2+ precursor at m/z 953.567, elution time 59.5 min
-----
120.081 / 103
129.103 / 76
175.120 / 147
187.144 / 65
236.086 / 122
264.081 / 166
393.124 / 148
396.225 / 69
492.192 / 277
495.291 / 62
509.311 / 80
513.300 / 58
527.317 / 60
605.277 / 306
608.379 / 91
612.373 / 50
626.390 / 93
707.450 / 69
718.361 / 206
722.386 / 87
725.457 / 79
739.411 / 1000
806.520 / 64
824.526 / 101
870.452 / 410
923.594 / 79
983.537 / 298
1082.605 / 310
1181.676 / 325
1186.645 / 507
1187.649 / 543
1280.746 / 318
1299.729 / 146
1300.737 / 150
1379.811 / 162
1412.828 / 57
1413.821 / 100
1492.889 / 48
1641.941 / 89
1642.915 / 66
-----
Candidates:
- LAAGTLVVVVLMPPEQLR, 0.99
PTMs: none; Calculated monoisotopic mass: 1905.1121 Da; Share of listed intensity explained: 54%; Cleavages seen: 9 of 17; Residues the ladder does not order: L1-T5, P13-L17
Labelled peaks:
175.120,y1
396.225,b5-H2O
509.311,b6-H2O
527.317,b6
608.379,b7-H2O
626.390,b7
707.450,b8-H2O
722.386,y6-NH3
725.457,b8
739.411,y6
806.520,b9-H2O
824.526,b9
870.452,y7
923.594,b10
983.537,y8
1082.605,y9
1181.676,y10
1280.746,y11
1379.811,y12
1492.889,y13

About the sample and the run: The specimen is from Homo sapiens. Digestion protease: trypsin. The fragments were produced by HCD.